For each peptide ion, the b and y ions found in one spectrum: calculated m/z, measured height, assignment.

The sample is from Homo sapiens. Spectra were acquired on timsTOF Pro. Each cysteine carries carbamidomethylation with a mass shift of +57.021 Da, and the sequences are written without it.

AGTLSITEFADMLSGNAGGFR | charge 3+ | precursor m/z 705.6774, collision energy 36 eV
230.11, 366 (b3)
383.19, 556 (y8^2)
436.23, 317 (y4)
507.27, 162 (y5)
621.31, 355 (y6)
644.36, 197 (b7)
678.33, 580 (y7)
765.36, 999 (y8)
773.40, 362 (b8)
878.45, 281 (y9)
920.47, 334 (b9)
1009.49, 155 (y10)
1106.54, 232 (b11)
1124.52, 239 (y11)
1195.55, 190 (y12)
1237.58, 32 (b12)
1342.62, 155 (y13)

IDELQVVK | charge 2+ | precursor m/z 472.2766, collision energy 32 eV
246.18, 999 (y2)
345.25, 906 (y3)
358.16, 953 (b3)
471.24, 694 (b4)
473.31, 638 (y4)
586.39, 666 (y5)
698.37, 805 (b6)
715.43, 657 (y6)
830.46, 823 (y7)

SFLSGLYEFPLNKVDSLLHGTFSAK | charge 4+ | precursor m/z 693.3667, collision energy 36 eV
235.11, 743 (b2)
305.18, 59 (y3)
348.19, 526 (b3)
374.19, 914 (y7^2)
452.25, 874 (y4)
492.25, 368 (b5)
588.31, 460 (y11^2)
610.32, 664 (y6)
701.89, 204 (y13^2)
747.38, 348 (y7)
758.91, 749 (y14^2)
815.45, 467 (y15^2)
860.46, 460 (y8)
863.98, 559 (y16^2)
899.46, 283 (b16^2)
937.51, 513 (y17^2)
973.55, 401 (y9)
1002.03, 322 (y18^2)
1060.58, 401 (y10)
1083.57, 999 (y19^2)
1175.61, 270 (y11)
1274.67, 493 (y12)
1402.77, 289 (y13)
1516.81, 250 (y14)

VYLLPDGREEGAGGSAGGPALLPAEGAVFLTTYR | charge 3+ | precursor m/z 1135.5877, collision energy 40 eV
439.23, 851 (y3)
489.31, 999 (b4)
888.49, 954 (y17^2)
899.50, 307 (y7)
984.49, 545 (b21^2)
1027.56, 601 (y9)
1041.04, 863 (b22^2)
1053.05, 897 (y22^2)
1324.69, 738 (y12)
1458.73, 465 (y30^2)

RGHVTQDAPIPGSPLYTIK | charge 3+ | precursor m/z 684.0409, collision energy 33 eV
351.19, 999 (b3)
361.24, 599 (y3)
450.26, 657 (b4)
481.74, 849 (b9^2)
488.28, 720 (y9^2)
615.32, 599 (b12^2)
679.36, 400 (b6)
794.39, 307 (b7)
865.43, 400 (b8)
878.50, 542 (y8)
975.55, 278 (y9)
1075.56, 663 (b10)
1088.64, 143 (y10)

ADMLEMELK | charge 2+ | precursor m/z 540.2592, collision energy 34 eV
260.20, 740 (y2)
318.11, 999 (b3)
389.24, 310 (y3)
520.28, 258 (y4)
649.32, 787 (y5)
762.41, 471 (y6)
893.45, 299 (y7)
1008.47, 339 (y8)

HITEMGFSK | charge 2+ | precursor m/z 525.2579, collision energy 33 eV
234.14, 860 (y2)
381.21, 629 (y3)
438.23, 564 (y4)
481.24, 999 (b4)
569.28, 870 (y5)
612.28, 666 (b5)
669.30, 398 (b6)
698.32, 684 (y6)
799.37, 842 (y7)
816.37, 351 (b7)
903.40, 527 (b8)
912.45, 629 (y8)

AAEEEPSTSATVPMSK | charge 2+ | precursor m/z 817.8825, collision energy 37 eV
234.14, 51 (y2)
272.12, 248 (b3)
365.19, 485 (y3)
401.17, 372 (b4)
462.24, 784 (y4)
530.21, 542 (b5)
561.31, 384 (y5)
662.35, 406 (y6)
733.39, 147 (y7)
815.34, 288 (b8)
820.42, 102 (y8)
902.37, 672 (b9)
921.47, 169 (y9)
1008.50, 322 (y10)
1105.56, 999 (y11)
1234.60, 401 (y12)
1363.64, 141 (y13)

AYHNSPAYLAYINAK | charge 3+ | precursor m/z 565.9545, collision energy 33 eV
332.19, 567 (y3)
335.65, 981 (b6^2)
372.17, 479 (b3)
445.28, 550 (y4)
486.21, 414 (b4)
573.24, 674 (b5)
608.34, 290 (y5)
670.29, 355 (b6)
679.38, 928 (y6)
741.33, 999 (b7)
792.46, 538 (y7)
904.39, 53 (b8)
955.52, 597 (y8)
1026.56, 426 (y9)
1324.69, 331 (y12)

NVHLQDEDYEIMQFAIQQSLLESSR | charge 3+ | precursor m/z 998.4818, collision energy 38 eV
349.18, 425 (y3)
460.25, 347 (y8^2)
464.26, 377 (b4)
478.23, 574 (y4)
524.28, 490 (y9^2)
557.74, 353 (b9^2)
591.31, 748 (y5)
592.32, 999 (b5)
616.34, 120 (y11^2)
678.81, 580 (b11^2)
704.39, 275 (y6)
707.35, 586 (b6)
744.33, 544 (b12^2)
753.90, 437 (y13^2)
791.43, 281 (y7)
808.36, 610 (b13^2)
819.42, 233 (y14^2)
881.89, 425 (b14^2)
917.41, 616 (b15^2)
919.48, 395 (y8)
951.42, 161 (b8)
973.95, 759 (b16^2)
1037.98, 341 (b17^2)
1047.54, 287 (y9)
1102.01, 520 (b18^2)
1114.48, 413 (b9)
1160.63, 60 (y10)
1201.56, 801 (y20^2)
1202.07, 245 (b20^2)
1231.66, 245 (y11)
1243.52, 239 (b10)
1258.61, 455 (b21^2)
1356.61, 341 (b11)

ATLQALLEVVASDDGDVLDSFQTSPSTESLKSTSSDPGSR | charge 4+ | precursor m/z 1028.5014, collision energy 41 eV
414.23, 624 (b4)
416.23, 572 (y4)
598.36, 408 (b6)
711.44, 493 (b7)
726.35, 565 (y14^2)
818.39, 979 (y16^2)
840.48, 250 (b8)
861.91, 460 (y17^2)
893.40, 486 (y9)
912.43, 585 (y18^2)
939.55, 532 (b9)
976.46, 999 (y19^2)
1038.62, 670 (b10)
1050.00, 769 (y20^2)
1093.51, 486 (y21^2)
1207.57, 460 (y23^2)